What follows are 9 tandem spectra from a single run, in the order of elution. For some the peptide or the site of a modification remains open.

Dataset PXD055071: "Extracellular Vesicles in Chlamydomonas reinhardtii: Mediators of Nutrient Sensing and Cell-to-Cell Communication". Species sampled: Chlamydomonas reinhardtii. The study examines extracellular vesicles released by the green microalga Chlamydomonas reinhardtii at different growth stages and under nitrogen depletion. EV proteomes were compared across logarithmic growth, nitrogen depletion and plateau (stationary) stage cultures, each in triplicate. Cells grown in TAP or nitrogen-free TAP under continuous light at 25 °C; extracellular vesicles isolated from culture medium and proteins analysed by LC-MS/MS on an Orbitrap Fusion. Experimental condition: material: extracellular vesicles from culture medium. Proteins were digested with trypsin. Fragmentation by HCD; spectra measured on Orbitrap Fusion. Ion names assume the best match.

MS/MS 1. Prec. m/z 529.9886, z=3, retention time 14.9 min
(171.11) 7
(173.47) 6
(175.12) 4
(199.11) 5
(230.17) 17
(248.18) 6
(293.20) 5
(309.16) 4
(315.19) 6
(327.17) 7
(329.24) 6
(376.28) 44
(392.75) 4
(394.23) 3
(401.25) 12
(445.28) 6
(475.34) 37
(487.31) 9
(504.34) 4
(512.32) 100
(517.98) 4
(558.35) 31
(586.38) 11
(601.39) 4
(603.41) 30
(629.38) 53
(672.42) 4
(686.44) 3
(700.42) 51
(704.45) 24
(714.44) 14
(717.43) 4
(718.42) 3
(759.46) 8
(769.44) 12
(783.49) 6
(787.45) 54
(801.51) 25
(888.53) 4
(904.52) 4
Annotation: 171.11 PT-CO internal, 199.11 PT internal, 230.17 intact tag, 309.16 PTQ-H2O internal, 327.17 PTQ internal, 329.24 b1, 376.28 y1, 401.25 y5++, 475.34 y2, 487.31 b3, 558.35 b4, 586.38 y3-NH3, 601.39 a5, 603.41 y3, 629.38 b5, 686.44 y4-H2O, 700.42 b6, 704.45 y4, 759.46 a7, 769.44 b7-H2O, 783.49 y5-H2O, 787.45 b7, 801.51 y5, 888.53 y6
Matches: {"(tmt)-VSAAAASPTQVK(tmt)": "99%"}
Modified residues: a TMT 6/10/11-plex tag on the N-terminus and a TMT 6/10/11-plex tag on K12
Molecular formula: C64[13C]8H124N16[15N]2O21
Order not shown by the fragments: S2-A3

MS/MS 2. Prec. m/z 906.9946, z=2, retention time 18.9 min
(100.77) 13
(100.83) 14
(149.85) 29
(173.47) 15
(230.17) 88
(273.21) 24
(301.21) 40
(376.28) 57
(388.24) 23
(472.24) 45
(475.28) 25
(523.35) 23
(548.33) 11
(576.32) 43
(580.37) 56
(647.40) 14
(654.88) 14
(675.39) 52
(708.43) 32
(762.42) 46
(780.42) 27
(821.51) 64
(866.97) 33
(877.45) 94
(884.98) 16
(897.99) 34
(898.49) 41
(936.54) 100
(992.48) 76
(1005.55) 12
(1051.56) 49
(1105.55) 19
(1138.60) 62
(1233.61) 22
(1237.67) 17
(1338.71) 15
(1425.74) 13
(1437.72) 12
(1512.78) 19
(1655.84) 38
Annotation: 230.17 intact tag, 273.21 a1, 301.21 b1, 376.28 y1, 388.24 b2, 475.28 b3, 523.35 y2, 548.33 a4, 576.32 b4, 580.37 y3, 647.40 a5, 675.39 b5, 708.43 y4, 762.42 b6, 821.51 y5, 877.45 b7, 897.99 prec-H2O++, 898.49 prec-NH3++, 936.54 y6, 992.48 b8, 1051.56 y7, 1105.55 b9, 1138.60 y8, 1233.61 b10, 1237.67 y9, 1338.71 y10, 1425.74 y11, 1437.72 b12, 1512.78 y12
Matches: {"(tmt)-ASSTVSN(deam)DIQGFK(tmt)": "99%"}
Modified residues: a TMT 6/10/11-plex tag on the N-terminus, deamidation on N7 and a TMT 6/10/11-plex tag on K13
Molecular formula: C73[13C]8H131N17[15N]2O27
Protein: Ribosomal protein S1 homologue (S1, Q70DX8)
Order not shown by the fragments: none

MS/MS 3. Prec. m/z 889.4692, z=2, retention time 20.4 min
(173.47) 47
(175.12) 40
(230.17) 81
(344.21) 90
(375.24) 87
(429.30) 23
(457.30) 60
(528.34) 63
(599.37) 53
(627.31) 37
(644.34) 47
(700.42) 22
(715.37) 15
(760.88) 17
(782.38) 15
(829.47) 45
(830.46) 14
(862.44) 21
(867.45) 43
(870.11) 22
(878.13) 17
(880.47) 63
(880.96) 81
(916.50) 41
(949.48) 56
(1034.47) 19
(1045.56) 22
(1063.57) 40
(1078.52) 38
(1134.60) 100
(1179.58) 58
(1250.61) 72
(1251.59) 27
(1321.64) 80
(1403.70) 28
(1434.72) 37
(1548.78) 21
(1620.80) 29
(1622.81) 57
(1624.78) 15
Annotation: 175.12 y1, 230.17 intact tag, 344.21 b1, 375.24 y3, 429.30 a2, 457.30 b2, 528.34 b3, 599.37 b4, 627.31 y6-NH3, 644.34 y6, 700.42 b5, 715.37 y7, 829.47 b6, 862.44 y8, 880.47 prec-H2O++, 880.96 prec-NH3++, 916.50 b7, 949.48 y9, 1045.56 b8-H2O, 1063.57 b8, 1078.52 y10, 1134.60 b9, 1179.58 y11, 1250.61 y12, 1321.64 y13, 1403.70 b12, 1434.72 y14
Matches: {"(tmt)-NLAATESFAPGDTVR": "99%"}
Modified residues: a TMT 6/10/11-plex tag on the N-terminus
Molecular formula: C74[13C]4H125N20[15N]O26
Order not shown by the fragments: P10-D12, T13-V14

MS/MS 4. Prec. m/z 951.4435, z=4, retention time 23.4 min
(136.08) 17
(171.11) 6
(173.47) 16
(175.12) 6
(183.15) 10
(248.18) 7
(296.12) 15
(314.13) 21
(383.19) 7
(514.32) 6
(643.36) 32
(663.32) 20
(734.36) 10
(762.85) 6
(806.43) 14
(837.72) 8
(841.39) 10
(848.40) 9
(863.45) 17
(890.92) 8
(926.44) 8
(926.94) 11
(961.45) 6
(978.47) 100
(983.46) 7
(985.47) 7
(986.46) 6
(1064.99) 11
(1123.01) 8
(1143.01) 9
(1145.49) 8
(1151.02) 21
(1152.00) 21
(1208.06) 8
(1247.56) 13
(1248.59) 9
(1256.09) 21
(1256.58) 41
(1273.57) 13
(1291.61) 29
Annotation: 136.08 imm(Y), 171.11 LG internal, 175.12 y1, 296.12 DPT-H2O internal, 314.13 DPT internal, 383.19 DPLG internal, 514.32 b3, 643.36 b4, 663.32 y5, 734.36 y6, 806.43 b5, 837.72 y22+++, 841.39 y14++, 848.40 y7, 863.45 b6, 890.92 y15++, 926.44 y16++, 926.94 y16++ isotope, 961.45 b7-NH3, 978.47 b7, 983.46 y17++, 985.47 y8, 1064.99 y18++, 1145.49 y9, 1151.02 y20++, 1247.56 y22-NH3++, 1256.09 y22++, 1291.61 b10
Matches: {"(tmt)-GINEYGDPTDPLGDYNAVGTHLQC(cam)HNAPNNYR selected as M+1": "98%"}
Modified residues: a TMT 6/10/11-plex tag on the N-terminus and carbamidomethylation on C24
Molecular formula: C160[13C]4H242N47[15N]O55S
Protein: Peptidase M11 gametolysin domain-containing protein (CHLRE_13g605200v5, A0A2K3D1D8)
Order not shown by the fragments: G1-N3, P8-D10, P11-L12, G13-D14, G19-Q23, P28-Y31

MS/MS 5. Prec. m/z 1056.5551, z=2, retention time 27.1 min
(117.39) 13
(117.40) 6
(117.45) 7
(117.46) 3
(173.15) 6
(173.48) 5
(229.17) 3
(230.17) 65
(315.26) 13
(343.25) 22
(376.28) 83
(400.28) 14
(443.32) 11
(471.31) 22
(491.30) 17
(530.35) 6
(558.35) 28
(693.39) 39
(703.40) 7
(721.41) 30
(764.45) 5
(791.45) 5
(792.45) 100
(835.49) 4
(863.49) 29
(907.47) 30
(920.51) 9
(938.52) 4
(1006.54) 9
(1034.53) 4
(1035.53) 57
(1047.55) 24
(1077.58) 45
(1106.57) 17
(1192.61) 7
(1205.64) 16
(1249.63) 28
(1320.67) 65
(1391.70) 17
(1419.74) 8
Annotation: 230.17 intact tag, 315.26 a1, 343.25 b1, 376.28 y1, 400.28 b2, 443.32 a3, 471.31 b3, 491.30 y2, 530.35 a4, 558.35 b4, 693.39 y3, 703.40 b5-H2O, 721.41 b5, 764.45 a6, 792.45 b6, 835.49 a7, 863.49 b7, 907.47 y5, 920.51 b8, 1006.54 y6, 1035.53 b9, 1047.55 prec-H2O++, 1077.58 y7, 1106.57 b10, 1192.61 y8, 1205.64 b11, 1249.63 y9, 1320.67 b12, 1391.70 y11, 1419.74 b13
Matches: {"(tmt)-LGASYAAGDAVDVW(ox)DK(tmt)": "90%"}
Modified residues: a TMT 6/10/11-plex tag on the N-terminus, oxidation on W14 and a TMT 6/10/11-plex tag on K16
Molecular formula: C89[13C]8H148N20[15N]2O30
Order not shown by the fragments: none

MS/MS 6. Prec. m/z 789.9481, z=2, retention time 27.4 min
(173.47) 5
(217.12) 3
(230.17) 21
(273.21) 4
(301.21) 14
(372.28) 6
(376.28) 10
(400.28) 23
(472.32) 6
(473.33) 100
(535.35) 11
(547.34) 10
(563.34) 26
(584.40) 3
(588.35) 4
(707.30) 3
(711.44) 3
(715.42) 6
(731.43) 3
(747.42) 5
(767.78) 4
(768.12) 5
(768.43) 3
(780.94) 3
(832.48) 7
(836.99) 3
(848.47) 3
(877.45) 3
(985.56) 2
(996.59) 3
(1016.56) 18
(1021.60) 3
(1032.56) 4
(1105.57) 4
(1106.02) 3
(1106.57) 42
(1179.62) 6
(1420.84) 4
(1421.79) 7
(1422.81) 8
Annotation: 230.17 intact tag, 273.21 a1, 301.21 b1, 372.28 a2, 376.28 y1, 400.28 b2, 473.33 y2, 547.34 b3, 588.35 y3, 747.42 b5, 780.94 prec-H2O++, 832.48 y5, 1032.56 y7, 1106.57 b8, 1179.62 y8
Matches: {"(tmt)-AVFP(ox)SPFDPK(tmt)": "40%", "(tmt)-AVFPSP(ox)FDPK(tmt)": "25%", "another sequence or form": "35%"}
Positional isomers that this scan does not fully resolve.

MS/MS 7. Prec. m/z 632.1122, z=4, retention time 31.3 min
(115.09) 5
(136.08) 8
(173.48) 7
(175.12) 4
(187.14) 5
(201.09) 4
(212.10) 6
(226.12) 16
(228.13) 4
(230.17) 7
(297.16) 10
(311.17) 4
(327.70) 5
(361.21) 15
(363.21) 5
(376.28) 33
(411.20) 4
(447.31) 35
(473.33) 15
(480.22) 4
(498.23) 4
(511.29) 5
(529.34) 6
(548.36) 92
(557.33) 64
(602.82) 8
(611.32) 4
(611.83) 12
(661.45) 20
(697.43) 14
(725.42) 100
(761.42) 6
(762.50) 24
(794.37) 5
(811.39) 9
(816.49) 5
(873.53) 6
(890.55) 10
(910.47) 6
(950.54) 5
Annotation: 201.09 AE internal, 226.12 PQ internal, 228.13 VQ internal, 230.17 intact tag, 297.16 APQ internal, 361.21 b1, 376.28 y1, 411.20 PQAN internal, 447.31 y2, 498.23 PQANS internal, 529.34 a3, 548.36 y3, 557.33 b3, 611.32 PQANSL internal, 661.45 y4, 697.43 a5, 725.42 b5, 762.50 y5, 873.53 y6-NH3, 890.55 y6, 950.54 b7
Matches: {"(tmt)-MPVPAPQANSLAEVQTITAK(tmt) selected as M+1": "99%"}
Modified residues: a TMT 6/10/11-plex tag on the N-terminus and a TMT 6/10/11-plex tag on K20
Molecular formula: C106[13C]8H192N26[15N]2O33S
Protein: Fibrocystin-L (CHLRE_07g340450v5, A0A2K3DKH4)
Order not shown by the fragments: P2-V3, P4-A5, P6-Q7, A8-V14

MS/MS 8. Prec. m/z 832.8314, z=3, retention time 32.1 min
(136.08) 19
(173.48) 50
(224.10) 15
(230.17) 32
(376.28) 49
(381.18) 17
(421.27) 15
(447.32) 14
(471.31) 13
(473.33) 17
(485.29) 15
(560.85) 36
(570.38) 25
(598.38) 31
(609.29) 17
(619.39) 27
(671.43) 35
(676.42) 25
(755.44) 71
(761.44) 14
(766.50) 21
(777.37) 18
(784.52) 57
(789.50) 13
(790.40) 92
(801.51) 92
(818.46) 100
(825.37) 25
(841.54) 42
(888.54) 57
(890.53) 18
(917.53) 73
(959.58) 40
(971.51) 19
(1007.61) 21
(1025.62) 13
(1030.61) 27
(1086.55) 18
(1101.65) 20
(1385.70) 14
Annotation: 230.17 intact tag, 376.28 y1, 471.31 b3, 570.38 b4, 671.43 b5, 766.50 b6-H2O, 784.52 b6, 801.51 y5, 841.54 b7, 888.54 y6, 959.58 y7, 1007.61 b9-H2O, 1025.62 b9, 1030.61 y8, 1101.65 y9
Matches: {"(tmt)-AAVVTIGPSIVSAAAASPTQVK(tmt)": "99%"}
Modified residues: a TMT 6/10/11-plex tag on the N-terminus and a TMT 6/10/11-plex tag on K22
Molecular formula: C106[13C]8H196N26[15N]2O33
Order not shown by the fragments: A1-V3, P8-S9, I10-A13, P18-V21

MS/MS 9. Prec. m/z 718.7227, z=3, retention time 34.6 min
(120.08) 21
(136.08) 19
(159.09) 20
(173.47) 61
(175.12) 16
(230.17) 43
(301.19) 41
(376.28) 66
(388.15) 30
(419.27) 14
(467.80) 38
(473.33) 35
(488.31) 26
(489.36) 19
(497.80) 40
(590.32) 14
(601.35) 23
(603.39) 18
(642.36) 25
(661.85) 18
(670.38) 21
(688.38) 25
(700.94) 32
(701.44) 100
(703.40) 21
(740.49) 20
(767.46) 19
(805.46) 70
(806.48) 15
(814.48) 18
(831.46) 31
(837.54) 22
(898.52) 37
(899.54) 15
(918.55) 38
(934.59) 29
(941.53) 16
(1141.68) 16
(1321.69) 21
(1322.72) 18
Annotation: 159.09 imm(W), 175.12 y1, 230.17 intact tag, 590.32 b3, 642.36 y6, 703.40 b4, 767.46 b5-CH4SO, 831.46 b5, 941.53 y8, 1321.69 y12
Matches: {"(tmt)-NM(ox)VLQPPADWLAALPDR selected as M+2": "65%", "another sequence or form": "35%"}